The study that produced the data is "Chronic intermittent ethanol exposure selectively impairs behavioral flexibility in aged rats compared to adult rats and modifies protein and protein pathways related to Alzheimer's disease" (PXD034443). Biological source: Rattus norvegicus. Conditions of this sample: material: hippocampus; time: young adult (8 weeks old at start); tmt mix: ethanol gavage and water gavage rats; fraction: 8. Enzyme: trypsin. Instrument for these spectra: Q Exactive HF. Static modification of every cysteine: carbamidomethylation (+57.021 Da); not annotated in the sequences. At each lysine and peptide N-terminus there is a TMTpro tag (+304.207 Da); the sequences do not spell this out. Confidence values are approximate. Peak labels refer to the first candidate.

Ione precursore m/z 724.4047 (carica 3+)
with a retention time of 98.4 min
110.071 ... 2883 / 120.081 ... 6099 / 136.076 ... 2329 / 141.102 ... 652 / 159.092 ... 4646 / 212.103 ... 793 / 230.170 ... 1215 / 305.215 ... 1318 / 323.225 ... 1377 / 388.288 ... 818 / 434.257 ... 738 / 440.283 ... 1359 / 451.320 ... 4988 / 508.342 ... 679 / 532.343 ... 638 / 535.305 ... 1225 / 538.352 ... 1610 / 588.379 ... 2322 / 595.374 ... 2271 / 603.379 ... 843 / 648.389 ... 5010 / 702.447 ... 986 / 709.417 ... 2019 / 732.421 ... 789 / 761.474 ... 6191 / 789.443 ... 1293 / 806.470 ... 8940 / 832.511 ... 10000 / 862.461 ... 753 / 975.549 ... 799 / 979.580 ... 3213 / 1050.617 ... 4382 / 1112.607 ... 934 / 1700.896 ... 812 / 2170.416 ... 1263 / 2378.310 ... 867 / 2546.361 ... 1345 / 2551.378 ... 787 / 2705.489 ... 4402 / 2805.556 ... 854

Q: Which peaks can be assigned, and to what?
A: 120.081 [imm F]; 159.092 [imm W]; 212.103 [internal PN]; 305.215 [intact tag]; 434.257 [b1]; 451.320 [y1]; 535.305 [b2]; 538.352 [y2]; 595.374 [y3]; 648.389 [b3]; 709.417 [y4]; 761.474 [b4]; 789.443 [y5-NH3]; 806.470 [y5]; 832.511 [b5]; 979.580 [b6]; 1050.617 [b7]

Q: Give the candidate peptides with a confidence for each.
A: ETIIAFAWEPNGSK - almost certain, 99%

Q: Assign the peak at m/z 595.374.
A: The peak at m/z 595.374 is the ion y3, which here means the last 3 residues (GSK), charge 1+.

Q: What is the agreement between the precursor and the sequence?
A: A theoretical m/z of 724.4046 puts the error at +0.1 ppm.

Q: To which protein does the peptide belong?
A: Eukaryotic translation initiation factor 3 subunit B (Eif3b, Q4G061), residues 546 to 559.